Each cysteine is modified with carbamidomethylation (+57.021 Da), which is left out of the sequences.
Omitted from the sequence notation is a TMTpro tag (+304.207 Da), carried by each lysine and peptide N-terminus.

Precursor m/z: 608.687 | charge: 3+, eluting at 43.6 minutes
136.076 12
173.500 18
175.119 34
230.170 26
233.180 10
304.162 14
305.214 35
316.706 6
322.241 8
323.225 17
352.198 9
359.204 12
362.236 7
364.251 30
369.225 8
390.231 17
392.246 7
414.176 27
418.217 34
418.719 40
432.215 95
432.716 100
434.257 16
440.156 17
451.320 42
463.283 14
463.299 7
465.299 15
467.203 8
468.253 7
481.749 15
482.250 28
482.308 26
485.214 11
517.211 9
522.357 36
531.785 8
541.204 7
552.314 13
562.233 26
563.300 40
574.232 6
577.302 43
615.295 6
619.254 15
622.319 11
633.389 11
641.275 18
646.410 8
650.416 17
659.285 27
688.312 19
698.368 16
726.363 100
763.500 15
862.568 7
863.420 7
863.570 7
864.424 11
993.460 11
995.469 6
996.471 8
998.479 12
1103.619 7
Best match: EEYHVVIQAK
Probability correct: 99%
Competing matches: n/a
Modified residues: only the fixed ones
Elemental formula: C71[13C]14H136N16[15N]4O23
Monoisotopic mass: 1823.0438 Da
Explained intensity: 44%
Bonds covered: 9 of 9
Protein: Cadherin 11 (Cdh11, F1MAH6)
Residues whose order the peaks leave open: none
Fragment assignments: 136.076 -> Y immonium, 305.214 -> tag ion, 432.215 -> b4(2+), 432.716 -> b4(2+) iso1, 434.257 -> b1, 451.320 -> y1, 481.749 -> b5(2+), 522.357 -> y2, 563.300 -> b2, 633.389 -> y3-17, 650.416 -> y3, 698.368 -> a3, 726.363 -> b3, 763.500 -> y4, 862.568 -> y5, 863.420 -> b4, 863.570 -> y5 iso1

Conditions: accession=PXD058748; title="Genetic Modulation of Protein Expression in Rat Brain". Origin (species): Rattus norvegicus. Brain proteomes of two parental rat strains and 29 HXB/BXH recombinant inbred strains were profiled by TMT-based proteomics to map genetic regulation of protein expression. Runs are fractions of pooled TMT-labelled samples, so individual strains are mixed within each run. Experimental condition: material: whole brain. The peptides come from proteins digested with trypsin. Fragmentation by HCD; spectra measured on Orbitrap Fusion.